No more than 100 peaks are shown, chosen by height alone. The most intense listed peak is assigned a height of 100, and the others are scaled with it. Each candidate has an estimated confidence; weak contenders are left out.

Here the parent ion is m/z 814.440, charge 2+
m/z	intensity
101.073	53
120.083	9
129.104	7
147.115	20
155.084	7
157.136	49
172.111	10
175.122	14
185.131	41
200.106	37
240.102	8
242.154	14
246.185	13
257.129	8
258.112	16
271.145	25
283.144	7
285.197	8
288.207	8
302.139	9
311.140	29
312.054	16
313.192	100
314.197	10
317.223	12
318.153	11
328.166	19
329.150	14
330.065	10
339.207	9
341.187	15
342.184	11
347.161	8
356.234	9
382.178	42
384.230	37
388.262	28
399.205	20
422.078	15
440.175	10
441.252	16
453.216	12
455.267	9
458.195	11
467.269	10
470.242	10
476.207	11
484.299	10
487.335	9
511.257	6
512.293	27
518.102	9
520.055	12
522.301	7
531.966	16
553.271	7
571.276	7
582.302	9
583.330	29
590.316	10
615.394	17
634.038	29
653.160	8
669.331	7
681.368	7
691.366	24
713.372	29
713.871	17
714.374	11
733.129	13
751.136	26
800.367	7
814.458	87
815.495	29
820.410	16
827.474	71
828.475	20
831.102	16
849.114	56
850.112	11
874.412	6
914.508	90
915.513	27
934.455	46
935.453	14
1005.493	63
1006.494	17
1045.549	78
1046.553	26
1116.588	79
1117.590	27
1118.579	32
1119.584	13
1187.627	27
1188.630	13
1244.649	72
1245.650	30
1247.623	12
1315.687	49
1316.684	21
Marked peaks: [(101.073, "Q immonium"), (129.104, "y1-18"), (147.115, "y1"), (157.136, "a2"), (172.111, "int. QA-28"), (185.131, "b2"), (200.106, "int. QA"), (242.154, "int. IQ"), (246.185, "y2"), (257.129, "int. QAG"), (271.145, "int. AGAA"), (285.197, "a3"), (313.192, "b3"), (314.197, "b3 iso1"), (317.223, "y3"), (328.166, "int. QAGA"), (356.234, "a4"), (384.230, "b4"), (388.262, "y4"), (441.252, "b5"), (487.335, "y5"), (511.257, "int. PDQVA"), (512.293, "b6"), (583.330, "b7"), (615.394, "y6"), (713.372, "y15-18^2"), (713.871, "y15-18^2 iso1"), (714.374, "y15-18^2 iso2"), (827.474, "y8"), (828.475, "y8 iso1"), (914.508, "y9"), (915.513, "y9 iso1"), (1045.549, "y10"), (1046.553, "y10 iso1"), (1116.588, "y11"), (1117.590, "y11 iso1"), (1187.627, "y12"), (1188.630, "y12 iso1"), (1244.649, "y13"), (1245.650, "y13 iso1"), (1315.687, "y14"), (1316.684, "y14 iso1")]
Sequence: AIQAGAAMSPDQVAAVK (99%)
Modifications: none; Chemical formula: C69H118N20O23S; Backbone bonds with an ion: 14 of 16; Measured neutral mass: 1626.865 Da; Order taken from the database: A1-I2, P10-D11

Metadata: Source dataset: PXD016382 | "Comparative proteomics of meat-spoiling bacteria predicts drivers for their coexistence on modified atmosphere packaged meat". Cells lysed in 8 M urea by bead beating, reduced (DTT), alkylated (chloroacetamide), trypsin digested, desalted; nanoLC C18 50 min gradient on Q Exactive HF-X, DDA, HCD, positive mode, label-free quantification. Conditions of this sample: material: bacterial cells; medium: meat simulation medium; time: exponential growth phase. Peptides were generated by digestion with trypsin. Fragmentation by HCD; spectra measured on Q Exactive HF-X.